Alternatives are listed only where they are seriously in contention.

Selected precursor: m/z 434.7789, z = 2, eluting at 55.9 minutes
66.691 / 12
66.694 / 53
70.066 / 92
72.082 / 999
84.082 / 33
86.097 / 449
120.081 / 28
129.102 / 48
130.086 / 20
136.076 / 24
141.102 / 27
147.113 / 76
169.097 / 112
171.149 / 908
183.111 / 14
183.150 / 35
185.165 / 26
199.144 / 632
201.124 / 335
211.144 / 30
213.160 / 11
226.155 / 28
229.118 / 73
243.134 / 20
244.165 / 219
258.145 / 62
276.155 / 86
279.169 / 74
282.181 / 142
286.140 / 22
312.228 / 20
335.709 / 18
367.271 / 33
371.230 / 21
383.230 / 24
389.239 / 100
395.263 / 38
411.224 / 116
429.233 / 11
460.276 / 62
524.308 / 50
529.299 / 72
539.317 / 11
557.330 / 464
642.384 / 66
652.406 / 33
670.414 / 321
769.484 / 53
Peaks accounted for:
m/z 147.113: y1 +K
m/z 276.155: y2 +E
m/z 389.239: y3 +L
m/z 460.276: y4 +A
m/z 557.330: y5 +P
m/z 279.169: y5^2+
m/z 670.414: y6 +L
m/z 335.709: y6^2+
m/z 769.484: y7 +V
m/z 199.144: b2 +VV
m/z 312.228: b3 +L
m/z 129.102: y1-H2O
m/z 130.086: y1-NH3
m/z 258.145: y2-H2O
m/z 371.230: y3-H2O
m/z 539.317: y5-H2O
m/z 652.406: y6-H2O
m/z 171.149: a2
m/z 141.102: internal-PA-CO
m/z 169.097: internal-PA
m/z 183.150: internal-LP-CO
m/z 185.165: internal-VL-CO
m/z 211.144: internal-LP
m/z 213.160: internal-VL
m/z 243.134: internal-LE
m/z 282.181: internal-LPA
m/z 395.263: internal-LPAL
m/z 411.224: internal-PALE
m/z 70.066: immonium P
m/z 72.082: immonium V
m/z 84.082: immonium K-NH3
m/z 86.097: immonium L/I
Ranking:
1. VVLPALEK, probability 99%
Formula: C41H73N9O11 | Theoretical neutral mass: 867.5430 Da | Cleavages seen: 7 of 7 | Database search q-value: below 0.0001 | From protein: Phosphoglycerate kinase (pgk, A1B3B8) | Position in protein: 76-83 | Organism: Paracoccus denitrificans | Order taken from the database: none

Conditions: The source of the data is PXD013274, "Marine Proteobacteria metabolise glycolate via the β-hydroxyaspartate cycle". The material is from Paracoccus denitrificans PD1222. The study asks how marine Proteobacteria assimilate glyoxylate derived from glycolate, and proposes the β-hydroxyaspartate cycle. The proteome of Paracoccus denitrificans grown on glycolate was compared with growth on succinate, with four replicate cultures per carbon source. Recorded for this sample: strain: PD1222; material: cells; time: mid-exponential phase; extract: SDS lysate, tryptic peptides (SP3). The proteins were cleaved with trypsin. The instrument was Q Exactive.